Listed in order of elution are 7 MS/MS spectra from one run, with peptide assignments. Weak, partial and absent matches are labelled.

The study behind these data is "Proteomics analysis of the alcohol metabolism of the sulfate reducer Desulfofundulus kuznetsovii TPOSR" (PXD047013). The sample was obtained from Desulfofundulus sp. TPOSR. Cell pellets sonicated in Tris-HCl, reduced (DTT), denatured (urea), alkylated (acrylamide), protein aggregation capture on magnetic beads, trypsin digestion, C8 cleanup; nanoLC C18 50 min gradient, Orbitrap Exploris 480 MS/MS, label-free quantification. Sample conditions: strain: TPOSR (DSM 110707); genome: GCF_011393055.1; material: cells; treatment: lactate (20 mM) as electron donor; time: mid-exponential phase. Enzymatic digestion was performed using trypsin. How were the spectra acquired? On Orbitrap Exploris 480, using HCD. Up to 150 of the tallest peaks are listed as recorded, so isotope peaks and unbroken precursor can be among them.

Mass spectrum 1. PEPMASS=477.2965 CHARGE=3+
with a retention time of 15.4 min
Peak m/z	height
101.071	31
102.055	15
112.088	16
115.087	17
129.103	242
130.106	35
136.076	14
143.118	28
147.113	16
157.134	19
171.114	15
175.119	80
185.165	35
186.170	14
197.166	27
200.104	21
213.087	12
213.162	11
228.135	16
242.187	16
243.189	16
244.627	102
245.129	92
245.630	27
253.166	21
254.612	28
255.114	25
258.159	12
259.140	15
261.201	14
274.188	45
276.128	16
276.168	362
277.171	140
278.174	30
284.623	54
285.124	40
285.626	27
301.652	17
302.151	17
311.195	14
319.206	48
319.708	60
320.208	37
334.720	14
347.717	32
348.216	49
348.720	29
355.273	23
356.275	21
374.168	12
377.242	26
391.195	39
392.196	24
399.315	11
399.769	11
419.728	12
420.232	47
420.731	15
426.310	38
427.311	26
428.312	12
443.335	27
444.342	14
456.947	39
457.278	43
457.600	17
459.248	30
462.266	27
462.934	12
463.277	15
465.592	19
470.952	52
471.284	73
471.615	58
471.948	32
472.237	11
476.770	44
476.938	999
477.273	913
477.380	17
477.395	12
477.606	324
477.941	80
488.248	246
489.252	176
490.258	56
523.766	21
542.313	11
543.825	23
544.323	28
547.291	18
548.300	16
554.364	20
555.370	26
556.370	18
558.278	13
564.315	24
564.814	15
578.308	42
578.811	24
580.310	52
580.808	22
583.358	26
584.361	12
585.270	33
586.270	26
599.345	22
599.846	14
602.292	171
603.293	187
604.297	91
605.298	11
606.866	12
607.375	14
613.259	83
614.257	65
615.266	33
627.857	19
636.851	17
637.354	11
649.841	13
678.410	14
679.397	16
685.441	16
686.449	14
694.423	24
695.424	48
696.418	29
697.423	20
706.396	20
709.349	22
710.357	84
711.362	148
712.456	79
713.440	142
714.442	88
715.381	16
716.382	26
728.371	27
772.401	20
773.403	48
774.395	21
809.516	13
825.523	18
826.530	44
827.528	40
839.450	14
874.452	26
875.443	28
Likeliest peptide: no confident match
Several fragments fit a peptide of similar m/z: KILAQTGINPDTR (3+), giving 175.119 y1 | 242.187 b2 | 276.168 y2 | 355.273 b3 | 391.195 y3 | 426.310 b4 | 488.248 y4 | 554.364 b5 | 602.292 y5 | 825.523 b8

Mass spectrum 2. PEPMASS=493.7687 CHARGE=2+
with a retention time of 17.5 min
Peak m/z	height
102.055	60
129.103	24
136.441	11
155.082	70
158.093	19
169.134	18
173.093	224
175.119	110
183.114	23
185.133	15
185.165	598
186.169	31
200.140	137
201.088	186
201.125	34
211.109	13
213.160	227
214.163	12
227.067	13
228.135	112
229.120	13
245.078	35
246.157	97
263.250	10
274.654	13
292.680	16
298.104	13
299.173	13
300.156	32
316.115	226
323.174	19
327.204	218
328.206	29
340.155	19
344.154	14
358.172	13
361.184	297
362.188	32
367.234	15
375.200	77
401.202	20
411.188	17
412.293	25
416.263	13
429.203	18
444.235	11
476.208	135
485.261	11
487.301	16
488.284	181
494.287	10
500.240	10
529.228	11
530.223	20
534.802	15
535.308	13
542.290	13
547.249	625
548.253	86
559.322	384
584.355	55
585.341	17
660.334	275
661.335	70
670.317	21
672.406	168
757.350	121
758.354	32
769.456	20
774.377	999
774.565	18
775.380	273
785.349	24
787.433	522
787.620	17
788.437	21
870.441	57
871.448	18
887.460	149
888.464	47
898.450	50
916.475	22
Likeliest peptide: AENLALEAR
Est. probability: 99%
Other possibilities: nothing close
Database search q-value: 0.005; Order not fixed by the main ion series: A1-E2
Identified fragments: 102.055 immonium E | 158.093 y1-NH3 | 173.093 a2 | 175.119 y1 | 201.088 b2 | 246.157 y2 | 298.104 b3-NH3 | 299.173 int(NLA) | 358.172 y3-NH3 | 375.200 y3 | 411.188 b4-NH3 | 485.261 prec-NH3 2+ | 488.284 y4 | 542.290 y5-NH3 | 559.322 y5 | 672.406 y6

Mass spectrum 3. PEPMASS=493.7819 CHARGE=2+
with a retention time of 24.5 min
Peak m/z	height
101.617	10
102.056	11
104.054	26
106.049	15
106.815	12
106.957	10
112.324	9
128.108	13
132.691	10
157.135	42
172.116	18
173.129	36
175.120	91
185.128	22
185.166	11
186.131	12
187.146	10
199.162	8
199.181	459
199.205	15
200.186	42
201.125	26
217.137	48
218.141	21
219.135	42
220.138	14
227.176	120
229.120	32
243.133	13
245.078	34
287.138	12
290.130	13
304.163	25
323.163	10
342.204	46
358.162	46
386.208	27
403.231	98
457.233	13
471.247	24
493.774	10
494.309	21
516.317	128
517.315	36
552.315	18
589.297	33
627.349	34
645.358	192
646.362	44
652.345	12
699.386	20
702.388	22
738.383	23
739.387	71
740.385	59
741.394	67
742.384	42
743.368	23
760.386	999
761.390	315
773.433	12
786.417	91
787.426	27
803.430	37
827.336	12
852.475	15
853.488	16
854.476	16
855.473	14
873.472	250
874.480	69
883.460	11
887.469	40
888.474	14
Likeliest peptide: LLDEIVER
Est. probability: 99%
Other possibilities: nothing close
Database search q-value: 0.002; Order not fixed by the main ion series: none
Identified fragments: 102.056 immonium E | 175.120 y1 | 199.181 a2 | 200.186 a2 M+1 | 201.125 int(LD-CO) | 227.176 b2 | 229.120 int(LD) | 243.133 int(EI) | 245.078 int(DE) | 287.138 y2-NH3 | 304.163 y2 | 342.204 b3 | 358.162 int(LDE) | 386.208 y3-NH3 | 403.231 y3 | 457.233 int(DEIV) | 471.247 b4 | 516.317 y4 | 627.349 y5-H2O | 645.358 y5 | 646.362 y5 M+1 | 760.386 y6 | 761.390 y6 M+1 | 873.472 y7 | 874.480 y7 M+1

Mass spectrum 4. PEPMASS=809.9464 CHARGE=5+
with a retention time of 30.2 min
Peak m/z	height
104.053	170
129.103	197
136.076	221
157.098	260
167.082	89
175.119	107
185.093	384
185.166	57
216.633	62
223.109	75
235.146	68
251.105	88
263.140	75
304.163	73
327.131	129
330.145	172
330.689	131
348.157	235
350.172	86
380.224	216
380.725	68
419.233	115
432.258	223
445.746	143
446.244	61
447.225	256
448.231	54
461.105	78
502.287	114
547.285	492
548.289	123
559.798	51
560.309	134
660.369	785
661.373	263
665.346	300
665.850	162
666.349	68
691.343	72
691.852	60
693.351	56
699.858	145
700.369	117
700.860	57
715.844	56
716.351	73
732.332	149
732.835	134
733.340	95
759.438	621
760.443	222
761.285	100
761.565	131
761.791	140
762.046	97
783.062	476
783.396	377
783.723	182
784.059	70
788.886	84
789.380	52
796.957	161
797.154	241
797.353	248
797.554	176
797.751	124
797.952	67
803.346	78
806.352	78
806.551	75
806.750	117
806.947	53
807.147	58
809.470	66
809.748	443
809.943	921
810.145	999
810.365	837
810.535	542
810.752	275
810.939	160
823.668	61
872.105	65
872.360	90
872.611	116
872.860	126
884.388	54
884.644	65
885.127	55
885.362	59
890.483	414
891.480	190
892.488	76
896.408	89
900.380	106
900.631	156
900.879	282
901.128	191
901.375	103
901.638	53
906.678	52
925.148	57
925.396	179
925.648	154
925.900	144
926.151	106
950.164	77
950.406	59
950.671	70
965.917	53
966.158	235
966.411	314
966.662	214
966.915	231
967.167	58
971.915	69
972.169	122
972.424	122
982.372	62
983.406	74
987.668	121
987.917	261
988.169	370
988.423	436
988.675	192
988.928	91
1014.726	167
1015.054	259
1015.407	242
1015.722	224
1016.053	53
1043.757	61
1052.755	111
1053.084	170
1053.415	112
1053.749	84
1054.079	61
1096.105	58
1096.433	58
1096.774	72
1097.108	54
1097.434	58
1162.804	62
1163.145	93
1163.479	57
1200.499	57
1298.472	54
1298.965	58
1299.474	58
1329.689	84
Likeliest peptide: no reliable match

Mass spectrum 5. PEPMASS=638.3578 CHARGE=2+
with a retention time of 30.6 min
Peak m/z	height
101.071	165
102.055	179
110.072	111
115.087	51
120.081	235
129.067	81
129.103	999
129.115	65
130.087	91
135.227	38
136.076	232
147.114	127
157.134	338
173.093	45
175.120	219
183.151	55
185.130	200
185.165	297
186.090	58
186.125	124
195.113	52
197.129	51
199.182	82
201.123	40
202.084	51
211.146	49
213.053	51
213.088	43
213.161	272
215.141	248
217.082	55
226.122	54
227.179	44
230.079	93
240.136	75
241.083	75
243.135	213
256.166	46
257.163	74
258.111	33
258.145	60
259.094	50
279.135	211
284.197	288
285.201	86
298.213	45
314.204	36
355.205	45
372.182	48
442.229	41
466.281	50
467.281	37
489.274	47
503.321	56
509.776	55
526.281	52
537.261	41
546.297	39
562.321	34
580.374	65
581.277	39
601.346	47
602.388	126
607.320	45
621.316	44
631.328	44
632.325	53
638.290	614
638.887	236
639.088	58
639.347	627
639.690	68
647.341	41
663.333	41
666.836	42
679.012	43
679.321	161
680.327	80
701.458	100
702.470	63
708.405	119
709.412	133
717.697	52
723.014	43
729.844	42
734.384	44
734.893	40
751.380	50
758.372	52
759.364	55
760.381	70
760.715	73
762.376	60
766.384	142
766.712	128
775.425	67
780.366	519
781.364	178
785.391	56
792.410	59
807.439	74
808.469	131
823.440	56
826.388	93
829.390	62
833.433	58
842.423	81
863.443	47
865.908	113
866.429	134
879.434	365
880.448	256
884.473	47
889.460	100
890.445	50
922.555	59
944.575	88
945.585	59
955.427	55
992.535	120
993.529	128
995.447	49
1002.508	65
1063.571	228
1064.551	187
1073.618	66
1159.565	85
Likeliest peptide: no peptide assigned

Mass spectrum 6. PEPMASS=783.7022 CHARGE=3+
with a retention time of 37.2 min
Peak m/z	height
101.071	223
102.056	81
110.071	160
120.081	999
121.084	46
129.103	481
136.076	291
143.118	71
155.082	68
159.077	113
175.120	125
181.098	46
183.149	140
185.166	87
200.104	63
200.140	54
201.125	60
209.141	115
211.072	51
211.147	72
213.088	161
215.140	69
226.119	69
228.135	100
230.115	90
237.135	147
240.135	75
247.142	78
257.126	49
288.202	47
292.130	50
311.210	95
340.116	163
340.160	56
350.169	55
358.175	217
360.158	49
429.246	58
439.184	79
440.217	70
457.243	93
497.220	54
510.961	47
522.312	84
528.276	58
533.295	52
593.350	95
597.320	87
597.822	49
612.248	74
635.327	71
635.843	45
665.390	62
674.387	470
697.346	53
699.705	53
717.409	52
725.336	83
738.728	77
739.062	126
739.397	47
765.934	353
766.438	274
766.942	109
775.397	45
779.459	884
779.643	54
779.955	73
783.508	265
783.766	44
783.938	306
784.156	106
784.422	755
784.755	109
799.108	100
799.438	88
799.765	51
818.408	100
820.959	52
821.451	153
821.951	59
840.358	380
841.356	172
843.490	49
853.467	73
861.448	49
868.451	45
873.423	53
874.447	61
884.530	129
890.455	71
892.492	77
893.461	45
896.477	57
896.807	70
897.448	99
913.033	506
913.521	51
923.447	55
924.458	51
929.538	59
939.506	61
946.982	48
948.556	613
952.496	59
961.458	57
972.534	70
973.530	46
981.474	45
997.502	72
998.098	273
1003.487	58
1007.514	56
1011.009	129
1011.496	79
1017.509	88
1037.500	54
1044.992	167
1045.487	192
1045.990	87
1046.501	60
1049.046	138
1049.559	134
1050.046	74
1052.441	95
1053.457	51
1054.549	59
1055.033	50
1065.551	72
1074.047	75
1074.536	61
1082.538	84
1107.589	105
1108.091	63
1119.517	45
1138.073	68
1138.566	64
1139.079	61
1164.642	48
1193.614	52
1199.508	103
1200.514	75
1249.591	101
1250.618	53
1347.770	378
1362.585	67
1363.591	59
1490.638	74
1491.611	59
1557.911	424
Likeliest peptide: unknown

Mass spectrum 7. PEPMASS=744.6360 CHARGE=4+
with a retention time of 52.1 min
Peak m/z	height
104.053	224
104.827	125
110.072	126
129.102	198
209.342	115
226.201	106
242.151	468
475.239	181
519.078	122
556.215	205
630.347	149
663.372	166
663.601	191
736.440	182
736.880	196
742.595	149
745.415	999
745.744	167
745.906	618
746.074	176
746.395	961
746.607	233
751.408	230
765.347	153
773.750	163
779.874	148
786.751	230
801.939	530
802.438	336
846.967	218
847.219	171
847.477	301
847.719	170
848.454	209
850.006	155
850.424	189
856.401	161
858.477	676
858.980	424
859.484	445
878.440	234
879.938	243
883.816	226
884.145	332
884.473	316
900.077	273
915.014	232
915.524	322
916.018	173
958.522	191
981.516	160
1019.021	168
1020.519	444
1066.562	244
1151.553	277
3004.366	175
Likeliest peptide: no peptide assigned